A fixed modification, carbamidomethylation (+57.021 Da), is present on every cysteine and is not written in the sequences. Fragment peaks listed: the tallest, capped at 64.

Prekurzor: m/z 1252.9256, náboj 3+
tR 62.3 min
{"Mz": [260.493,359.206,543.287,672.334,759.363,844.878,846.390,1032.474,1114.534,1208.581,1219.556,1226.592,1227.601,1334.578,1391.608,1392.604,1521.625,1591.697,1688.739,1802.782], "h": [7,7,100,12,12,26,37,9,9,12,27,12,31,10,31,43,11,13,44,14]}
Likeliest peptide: IPVVSQNETGNSPLSSGSSLNPAEGDSTNASSEPSSPR
Confidence: 90%
Mods: none
Error: +5.1 ppm
Observed mass: 3755.755 Da
What each peak is: [(359.206, "y3 +SPR"), (543.287, "y5 +PS"), (672.334, "y6 +E"), (759.363, "y7 +S"), (846.390, "y8 +S"), (1219.556, "y12"), (1334.578, "y13 +D"), (1391.608, "y14 +G"), (1591.697, "y16 +AE"), (1688.739, "y17 +P"), (844.878, "y17++"), (1802.782, "y18 +N"), (1226.592, "b12"), (1114.534, "y11-H2O"), (1208.581, "b12-H2O"), (1392.604, "y14 isotope")]

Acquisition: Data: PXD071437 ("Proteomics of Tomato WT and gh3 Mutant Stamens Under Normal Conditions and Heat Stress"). Species: Solanum lycopersicum. Digestion of the proteins employed trypsin. The instrument used was Q Exactive.